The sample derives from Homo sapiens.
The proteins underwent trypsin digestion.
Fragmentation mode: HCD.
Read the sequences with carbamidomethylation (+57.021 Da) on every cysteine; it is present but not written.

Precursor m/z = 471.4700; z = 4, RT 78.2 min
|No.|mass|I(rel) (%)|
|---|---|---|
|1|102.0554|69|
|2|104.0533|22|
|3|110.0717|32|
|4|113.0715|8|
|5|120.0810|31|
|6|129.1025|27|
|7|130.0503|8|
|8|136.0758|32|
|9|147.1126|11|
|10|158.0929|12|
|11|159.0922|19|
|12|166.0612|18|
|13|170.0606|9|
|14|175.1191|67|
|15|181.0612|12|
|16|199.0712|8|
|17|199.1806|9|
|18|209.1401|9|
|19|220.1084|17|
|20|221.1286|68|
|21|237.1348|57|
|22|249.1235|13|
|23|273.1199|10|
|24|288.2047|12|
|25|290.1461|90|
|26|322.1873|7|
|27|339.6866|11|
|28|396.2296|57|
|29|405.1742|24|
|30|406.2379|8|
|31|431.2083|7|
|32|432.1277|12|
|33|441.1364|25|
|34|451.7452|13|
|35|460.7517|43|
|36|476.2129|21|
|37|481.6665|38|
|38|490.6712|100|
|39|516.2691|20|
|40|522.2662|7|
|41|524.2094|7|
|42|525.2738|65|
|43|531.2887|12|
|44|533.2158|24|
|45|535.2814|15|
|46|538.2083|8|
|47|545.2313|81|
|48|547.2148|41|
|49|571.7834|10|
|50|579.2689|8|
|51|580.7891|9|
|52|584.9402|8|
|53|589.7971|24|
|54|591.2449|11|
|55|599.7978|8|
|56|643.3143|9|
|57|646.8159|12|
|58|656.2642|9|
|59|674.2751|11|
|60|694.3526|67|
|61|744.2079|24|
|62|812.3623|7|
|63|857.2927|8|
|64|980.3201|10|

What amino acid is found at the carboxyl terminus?
That is arginine (R).

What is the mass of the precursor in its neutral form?
1881.851 Da [(m/z − 1.00728) × 4].

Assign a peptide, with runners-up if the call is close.
MKDTDNEEEIREAFR 99%

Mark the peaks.
immonium E = 102.0554 | y1 = 175.1191 | y8²⁺ = 525.2738 | y6²⁺ = 396.2296 | y7²⁺ = 460.7517 | immonium F = 120.0810 | y9²⁺ = 589.7971 | immonium M = 104.0533 | b4 = 476.2129 | y8-H2O²⁺ = 516.2691 | y7-H2O²⁺ = 451.7452 | y10²⁺ = 646.8159 | y1-NH3 = 158.0929 | y5²⁺ = 339.6866 | b5 = 591.2449 | y9-H2O²⁺ = 580.7891 | y2 = 322.1873 | y13²⁺ = 812.3623 | y4 = 522.2662

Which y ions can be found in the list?
y1, y2, y4, y5, y6, y7, y8, y9, y10 and y13.

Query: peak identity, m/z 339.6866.
Peak at m/z 339.6866, assigned y5²⁺: the last 5 residues (REAFR), charge 2+.